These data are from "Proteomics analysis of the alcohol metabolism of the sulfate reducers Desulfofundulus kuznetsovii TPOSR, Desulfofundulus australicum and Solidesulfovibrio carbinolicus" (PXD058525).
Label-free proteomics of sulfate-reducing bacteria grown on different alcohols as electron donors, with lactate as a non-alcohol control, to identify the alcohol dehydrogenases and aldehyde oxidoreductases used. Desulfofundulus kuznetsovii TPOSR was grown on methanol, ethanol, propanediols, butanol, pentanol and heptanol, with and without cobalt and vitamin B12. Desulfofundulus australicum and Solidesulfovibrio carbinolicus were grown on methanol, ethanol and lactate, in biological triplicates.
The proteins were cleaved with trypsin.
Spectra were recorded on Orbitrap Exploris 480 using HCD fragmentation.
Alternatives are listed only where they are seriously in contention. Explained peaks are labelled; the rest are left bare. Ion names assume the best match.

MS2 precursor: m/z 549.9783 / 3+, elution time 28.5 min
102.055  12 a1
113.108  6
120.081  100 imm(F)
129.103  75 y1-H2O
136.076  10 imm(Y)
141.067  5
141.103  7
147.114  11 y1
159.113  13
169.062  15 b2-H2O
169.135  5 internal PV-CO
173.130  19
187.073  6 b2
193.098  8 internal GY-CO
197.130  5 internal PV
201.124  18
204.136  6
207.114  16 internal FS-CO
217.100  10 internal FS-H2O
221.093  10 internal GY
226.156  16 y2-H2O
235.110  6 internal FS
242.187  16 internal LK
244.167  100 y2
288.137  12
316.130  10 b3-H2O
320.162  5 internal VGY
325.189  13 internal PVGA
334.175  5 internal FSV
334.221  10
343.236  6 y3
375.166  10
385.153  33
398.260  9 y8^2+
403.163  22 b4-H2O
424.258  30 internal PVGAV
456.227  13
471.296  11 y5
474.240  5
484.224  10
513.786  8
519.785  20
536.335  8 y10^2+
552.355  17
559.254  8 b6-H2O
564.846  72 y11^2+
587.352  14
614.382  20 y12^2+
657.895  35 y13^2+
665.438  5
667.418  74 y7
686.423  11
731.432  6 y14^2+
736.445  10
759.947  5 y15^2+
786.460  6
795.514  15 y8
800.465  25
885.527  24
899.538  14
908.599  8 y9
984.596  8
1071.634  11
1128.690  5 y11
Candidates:
  EGFSVGYLKPVGAVPK (prob. 0.99)
Elemental formula: C78H122N18O21
Calculated mass: 1646.9032 Da
Cleavages seen: 13 of 15
Observed mass: 1646.913 Da
Apparently also in the isolation window: SLVNVGNLVGK/2 at m/z 550.33, with 201.124 [b2]; 204.136 [y2]; 587.352 [y6]; 686.423 [y7]; 800.465 [y8]; 899.538 [y9]